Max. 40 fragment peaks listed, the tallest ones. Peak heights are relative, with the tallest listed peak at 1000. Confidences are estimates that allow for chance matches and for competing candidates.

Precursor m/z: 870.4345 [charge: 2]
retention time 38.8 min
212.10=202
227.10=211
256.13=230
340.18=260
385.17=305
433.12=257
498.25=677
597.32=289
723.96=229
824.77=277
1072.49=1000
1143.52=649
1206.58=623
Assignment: (+57.02)-TPEIVAPESAHAAFDK
Confidence: 40%
Fragment annotation: 1072.49 (y10); 498.25 (b4); 1143.52 (y11); 385.17 (b3); 597.32 (b5); 340.18 (PEI internal); 256.13 (b2); 227.10 (PE internal)

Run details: The analysed material came from Mus musculus. Protease for the digest: trypsin. Instrument and fragmentation method: Q Exactive, HCD.